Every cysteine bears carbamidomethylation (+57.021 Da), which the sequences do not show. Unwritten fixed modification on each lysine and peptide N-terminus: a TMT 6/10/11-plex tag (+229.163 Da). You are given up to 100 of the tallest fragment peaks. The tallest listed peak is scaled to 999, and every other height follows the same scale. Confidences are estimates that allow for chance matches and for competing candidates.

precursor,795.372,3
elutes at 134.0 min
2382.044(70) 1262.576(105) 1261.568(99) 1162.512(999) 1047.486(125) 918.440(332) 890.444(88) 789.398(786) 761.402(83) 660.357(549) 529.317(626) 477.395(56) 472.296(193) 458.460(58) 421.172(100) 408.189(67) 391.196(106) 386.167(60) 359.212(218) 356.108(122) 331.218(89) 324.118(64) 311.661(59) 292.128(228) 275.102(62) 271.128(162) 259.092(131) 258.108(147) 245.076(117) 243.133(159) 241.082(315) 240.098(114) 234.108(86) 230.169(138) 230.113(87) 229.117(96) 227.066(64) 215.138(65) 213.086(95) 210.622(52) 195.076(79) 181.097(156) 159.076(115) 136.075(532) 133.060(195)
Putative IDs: {"ELGMEEEDVIEVYQEQTGG": 0.99}
PTMs: only the fixed ones
Monoisotopic mass: 2383.0940 Da
Matched intensity: 87%
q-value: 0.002
Source protein: Small ubiquitin-related modifier 1 (SUMO1, P63165)
Location: 79-97
Taxon: Homo sapiens
Precursor neutral mass: 2383.094 Da
Specificity: one end was not made by the enzyme
Fragment matches: y2 133.06, y3 234.11, b1 359.21, b2 472.30, b3 529.32, b4 660.36, b5 789.40, b6 918.44, b7 1047.49, b8 1162.51, b9 1261.57, a1 331.22, a5 761.40, a6 890.44, int TG 159.08, int IE-CO 215.14, int ED-H2O 227.07, int EV 229.12, int QT 230.11, int QE-H2O 240.10, int EE-H2O 241.08, int IE 243.13, int ED 245.08, int QE 258.11, int EE 259.09, int YQ 292.13, int QEQ 386.17, int VYQ 391.20, int YQE 421.17, Y immonium 136.08, cleaved tag 230.17, b9+i 1262.58

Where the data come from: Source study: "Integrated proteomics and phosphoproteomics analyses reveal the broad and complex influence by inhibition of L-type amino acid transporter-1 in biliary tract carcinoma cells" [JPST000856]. The sample comes from Homo sapiens. Sample conditions: strain: HuCCT1; material: biliary tract cancer cells; extract: whole proteome. The enzyme used for digestion was trypsin. Instrument: Q Exactive.